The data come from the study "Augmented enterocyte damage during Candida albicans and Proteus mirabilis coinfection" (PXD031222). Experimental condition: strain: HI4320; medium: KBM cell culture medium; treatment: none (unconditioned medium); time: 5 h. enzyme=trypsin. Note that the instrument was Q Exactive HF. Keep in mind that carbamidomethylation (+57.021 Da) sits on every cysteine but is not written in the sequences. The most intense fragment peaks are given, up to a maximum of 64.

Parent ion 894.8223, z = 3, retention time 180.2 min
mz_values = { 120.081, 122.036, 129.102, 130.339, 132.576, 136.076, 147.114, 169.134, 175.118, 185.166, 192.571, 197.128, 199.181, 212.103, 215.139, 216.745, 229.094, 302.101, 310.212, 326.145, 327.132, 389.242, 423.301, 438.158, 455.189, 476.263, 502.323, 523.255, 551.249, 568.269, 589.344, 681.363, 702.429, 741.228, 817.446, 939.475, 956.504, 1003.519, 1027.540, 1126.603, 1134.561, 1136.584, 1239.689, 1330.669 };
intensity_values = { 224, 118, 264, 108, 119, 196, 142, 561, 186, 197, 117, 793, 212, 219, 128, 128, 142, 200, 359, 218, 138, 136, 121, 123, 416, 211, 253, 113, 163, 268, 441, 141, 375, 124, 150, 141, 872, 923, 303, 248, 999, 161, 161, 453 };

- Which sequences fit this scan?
  1. HGPLALIDADMPVIIVAPNNELLEK, 99%

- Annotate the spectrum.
  y1 (147.114) | y3 (389.242) | y4 (502.323) | y8 (956.504) | y9 (1027.540) | y10 (1126.603) | y11 (1239.689) | b5 (476.263) | b6 (589.344) | b7 (702.429) | b8 (817.446) | b10 (1003.519) | b11 (1134.561) | b13 (1330.669) | y1-H2O (129.102) | y8-NH3 (939.475) | internal PV-CO (169.134) | internal PV (197.128) | internal PN (212.103) | internal NN (229.094) | internal PVI (310.212) | internal PNN (326.145) | internal PNNE (455.189) | internal PNNEL (568.269)

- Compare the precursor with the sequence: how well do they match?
  Using the theoretical m/z of 894.8227, one obtains an error of -0.4 ppm.

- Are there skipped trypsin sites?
  None present.

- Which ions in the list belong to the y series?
  y1, y3, y4, y8, y9, y10 and y11.

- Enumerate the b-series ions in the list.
  b5, b6, b7, b8, b10, b11 and b13.